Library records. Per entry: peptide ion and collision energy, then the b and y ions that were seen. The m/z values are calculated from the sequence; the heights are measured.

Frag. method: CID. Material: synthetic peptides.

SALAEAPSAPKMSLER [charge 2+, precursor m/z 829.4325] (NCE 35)
272.16 = 400 b3, 343.20 = 200 b4, 472.24 = 300 b5, 504.28 = 200 y4, 543.28 = 500 b6, 558.30 = 1000 y10²⁺
593.82 = 1899 y11²⁺, 635.32 = 500 y5, 640.33 = 200 b7, 658.34 = 800 y12²⁺, 693.86 = 1400 y13²⁺, 727.36 = 200 b8
742.38 = 100 b15²⁺, 750.40 = 900 y14²⁺, 763.41 = 200 y6, 785.92 = 700 y15²⁺, 798.40 = 2400 b9, 860.47 = 2300 y7
931.50 = 400 y8, 1018.53 = 400 y9, 1115.59 = 10000 y10, 1154.59 = 100 b12, 1186.62 = 2200 y11, 1315.67 = 700 y12
1386.70 = 300 y13, 1483.75 = 400 b15

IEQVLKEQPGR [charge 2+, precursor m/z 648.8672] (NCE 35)
243.13 = 1000 b2, 329.19 = 3301 y3, 357.70 = 500 y6²⁺, 371.19 = 3999 b3, 414.24 = 300 y7²⁺, 457.25 = 3899 y4
463.77 = 400 y8²⁺, 470.26 = 2800 b4, 527.80 = 7100 y9²⁺, 583.34 = 3401 b5, 586.29 = 8901 y5, 592.33 = 3301 y10²⁺
711.44 = 400 b6, 714.39 = 10000 y6, 827.47 = 9399 y7, 840.48 = 2300 b7, 926.54 = 3701 y8, 968.54 = 2300 b8
1054.60 = 1400 y9, 1065.59 = 100 b9, 1122.62 = 200 b10

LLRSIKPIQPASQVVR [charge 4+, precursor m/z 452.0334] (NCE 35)
175.12 = 200 y1, 187.13 = 200 y3²⁺, 227.18 = 300 b2, 251.16 = 200 y4²⁺, 274.19 = 1801 y2, 294.68 = 800 y5²⁺
350.57 = 2800 b9³⁺, 356.25 = 700 b6²⁺, 373.26 = 2600 y3, 378.72 = 3101 y7²⁺, 383.28 = 5098 b3, 404.77 = 200 b7²⁺
406.60 = 10000 b11³⁺, 408.25 = 200 y11³⁺, 435.61 = 3601 b12³⁺, 442.75 = 6802 y8²⁺, 445.94 = 1600 y12³⁺, 461.32 = 400 b8²⁺
470.31 = 700 b4, 474.95 = 200 y13³⁺, 478.29 = 400 b13³⁺, 499.29 = 200 y9²⁺, 501.31 = 1200 y4, 511.32 = 1300 b14³⁺
525.35 = 8901 b9²⁺, 526.99 = 1200 y14³⁺, 544.34 = 300 b15³⁺, 547.82 = 100 y10²⁺, 564.68 = 400 y15³⁺, 573.87 = 400 b10²⁺
583.39 = 900 b5, 588.35 = 5400 y5, 609.39 = 1600 b11²⁺, 611.87 = 100 y11²⁺, 652.91 = 700 b12²⁺, 659.38 = 200 y6
711.49 = 200 b6, 716.94 = 1400 b13²⁺, 756.44 = 600 y7

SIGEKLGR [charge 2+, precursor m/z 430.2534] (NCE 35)
175.12 = 200 y1, 201.12 = 1600 b2, 232.14 = 900 y2, 237.16 = 400 y4²⁺, 258.14 = 400 b3, 314.69 = 200 b6²⁺
330.20 = 10000 y6²⁺, 345.22 = 2100 y3, 387.19 = 2000 b4, 473.32 = 2500 y4, 515.28 = 100 b5, 602.36 = 700 y5
628.37 = 300 b6, 659.38 = 9702 y6, 685.39 = 100 b7

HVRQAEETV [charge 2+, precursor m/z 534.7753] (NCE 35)
219.13 = 600 y2, 237.13 = 900 b2, 296.67 = 100 b5²⁺, 361.19 = 1000 b6²⁺, 393.24 = 300 b3, 416.71 = 200 y7²⁺
425.71 = 3799 b7²⁺, 476.24 = 10000 b8²⁺, 521.29 = 100 b4, 592.33 = 600 b5, 721.37 = 1100 b6, 832.42 = 1899 y7
850.42 = 1600 b7, 931.48 = 500 y8, 951.46 = 100 b8

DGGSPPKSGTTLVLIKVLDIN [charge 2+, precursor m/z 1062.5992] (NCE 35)
414.16 = 260 b5, 493.23 = 130 b11²⁺, 511.21 = 260 b6, 549.77 = 909 b12²⁺, 570.37 = 779 y10²⁺, 573.32 = 260 y5
599.31 = 1169 b13²⁺, 639.31 = 519 b7, 655.85 = 1039 b14²⁺, 671.42 = 260 y12²⁺, 699.93 = 390 y13²⁺, 701.42 = 1948 y6
712.39 = 519 b15²⁺, 726.34 = 390 b8, 743.45 = 260 y14²⁺, 776.44 = 779 b16²⁺, 783.36 = 1169 b9, 807.50 = 260 y15²⁺
814.50 = 909 y7, 825.97 = 3118 b17²⁺, 856.02 = 260 y16²⁺, 882.52 = 3247 b18²⁺, 884.41 = 779 b10, 904.55 = 3896 y17²⁺
927.59 = 2467 y8, 940.03 = 9609 b19²⁺, 948.06 = 1818 y18²⁺, 976.57 = 1559 y19²⁺, 985.46 = 1039 b11, 996.57 = 10000 b20²⁺
1005.09 = 6362 y20²⁺, 1026.66 = 1428 y9, 1098.54 = 1039 b12, 1139.74 = 649 y10, 1197.61 = 2727 b13, 1240.79 = 390 y11
1310.70 = 2598 b14, 1341.84 = 649 y12, 1398.86 = 649 y13, 1423.78 = 4805 b15, 1485.89 = 519 y14, 1551.87 = 649 b16
1650.94 = 260 b17

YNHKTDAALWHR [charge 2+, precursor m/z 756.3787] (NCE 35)
312.18 = 900 y2, 380.17 = 500 b6²⁺, 415.17 = 1700 b3, 498.26 = 2500 y3, 543.27 = 1600 b4, 549.30 = 900 y9²⁺
611.34 = 2100 y4, 617.83 = 6401 y10²⁺, 644.32 = 700 b5, 669.32 = 300 b11²⁺, 674.85 = 900 y11²⁺, 682.38 = 1801 y5
753.42 = 200 y6, 830.38 = 600 b7, 868.44 = 2600 y7, 901.42 = 700 b8, 969.49 = 10000 y8, 1014.50 = 1000 b9
1097.59 = 3799 y9, 1200.58 = 700 b10, 1234.64 = 400 y10, 1337.64 = 900 b11